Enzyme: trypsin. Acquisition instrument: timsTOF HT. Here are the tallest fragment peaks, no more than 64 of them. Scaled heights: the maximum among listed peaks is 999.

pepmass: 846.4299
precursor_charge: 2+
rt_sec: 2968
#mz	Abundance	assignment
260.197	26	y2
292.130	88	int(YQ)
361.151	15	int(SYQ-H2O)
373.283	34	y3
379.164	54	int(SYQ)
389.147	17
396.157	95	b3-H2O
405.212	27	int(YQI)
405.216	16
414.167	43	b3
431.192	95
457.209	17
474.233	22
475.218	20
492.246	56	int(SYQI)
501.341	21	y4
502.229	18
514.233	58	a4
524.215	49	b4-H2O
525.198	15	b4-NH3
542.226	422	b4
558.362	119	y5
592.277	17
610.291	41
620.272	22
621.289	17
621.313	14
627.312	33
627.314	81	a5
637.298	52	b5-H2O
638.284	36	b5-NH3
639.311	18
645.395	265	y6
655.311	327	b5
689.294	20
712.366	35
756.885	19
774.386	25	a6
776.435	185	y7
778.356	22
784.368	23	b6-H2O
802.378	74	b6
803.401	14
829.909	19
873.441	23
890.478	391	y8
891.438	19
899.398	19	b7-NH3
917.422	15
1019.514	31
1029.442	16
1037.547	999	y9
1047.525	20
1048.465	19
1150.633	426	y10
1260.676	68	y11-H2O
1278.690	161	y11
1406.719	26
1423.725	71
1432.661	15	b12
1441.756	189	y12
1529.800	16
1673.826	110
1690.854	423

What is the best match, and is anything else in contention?
YSYQIFNMSGQIIK (99%)

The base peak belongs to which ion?
At m/z 1037.547 the ion is y9, which denotes the last 9 residues (FNMSGQIIK), charge 1+.

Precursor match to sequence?
The computed m/z is 846.4267; the error is therefore +3.8 ppm.